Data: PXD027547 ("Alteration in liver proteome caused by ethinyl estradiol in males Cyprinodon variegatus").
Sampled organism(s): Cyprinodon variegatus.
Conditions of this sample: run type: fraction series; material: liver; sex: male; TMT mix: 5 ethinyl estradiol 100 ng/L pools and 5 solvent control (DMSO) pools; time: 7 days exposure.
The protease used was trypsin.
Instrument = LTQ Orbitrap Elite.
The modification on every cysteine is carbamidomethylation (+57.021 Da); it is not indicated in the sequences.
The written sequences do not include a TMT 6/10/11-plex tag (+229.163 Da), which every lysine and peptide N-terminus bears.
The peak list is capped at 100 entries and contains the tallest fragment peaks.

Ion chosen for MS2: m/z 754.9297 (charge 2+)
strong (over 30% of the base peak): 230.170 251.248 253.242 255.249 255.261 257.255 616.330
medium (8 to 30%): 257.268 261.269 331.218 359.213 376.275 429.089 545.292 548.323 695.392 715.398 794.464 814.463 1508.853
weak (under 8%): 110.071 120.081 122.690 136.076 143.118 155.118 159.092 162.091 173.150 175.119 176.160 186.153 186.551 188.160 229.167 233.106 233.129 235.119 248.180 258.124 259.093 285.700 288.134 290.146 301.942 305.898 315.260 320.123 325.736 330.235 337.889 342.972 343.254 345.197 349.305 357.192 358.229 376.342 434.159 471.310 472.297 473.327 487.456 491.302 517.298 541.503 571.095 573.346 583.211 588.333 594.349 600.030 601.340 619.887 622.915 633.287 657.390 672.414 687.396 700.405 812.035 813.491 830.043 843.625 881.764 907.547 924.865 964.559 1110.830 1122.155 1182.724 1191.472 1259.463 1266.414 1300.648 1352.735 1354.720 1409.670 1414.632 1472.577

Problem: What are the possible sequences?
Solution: EWAVVFGDK, secure

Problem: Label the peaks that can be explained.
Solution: 120.081 (imm F); 159.092 (imm W); 230.170 (tag ion); 320.123 (internal FGD); 331.218 (a1); 357.192 (internal WAV); 359.213 (b1); 376.275 (y1); 491.302 (y2); 517.298 (a2); 545.292 (b2); 548.323 (y3); 588.333 (a3); 616.330 (b3); 695.392 (y4); 715.398 (b4); 794.464 (y5); 814.463 (b5); 964.559 (y7); 1508.853 (precursor)